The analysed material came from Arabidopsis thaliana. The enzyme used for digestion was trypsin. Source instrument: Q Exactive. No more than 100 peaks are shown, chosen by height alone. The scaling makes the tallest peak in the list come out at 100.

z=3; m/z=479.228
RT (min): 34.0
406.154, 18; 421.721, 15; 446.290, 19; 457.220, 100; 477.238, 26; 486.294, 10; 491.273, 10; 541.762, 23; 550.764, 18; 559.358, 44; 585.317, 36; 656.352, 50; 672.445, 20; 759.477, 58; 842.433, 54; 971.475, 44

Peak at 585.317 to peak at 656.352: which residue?
The distance between the peaks is 71.035, which fits the residue mass of alanine (A), 71.037.

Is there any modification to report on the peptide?
None to report.

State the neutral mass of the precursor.
It is 1434.662 Da, since (m/z − 1.00728) × 3 gives that value.

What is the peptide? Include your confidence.
TSFEEWAKPGHF
Est. probability: 99%

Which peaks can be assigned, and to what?
457.220	y4+
842.433	y7+
656.352	y6+
971.475	y8+
585.317	y5+
477.238	y8-H2O++
541.762	y9-H2O++
550.764	y9++
421.721	y7++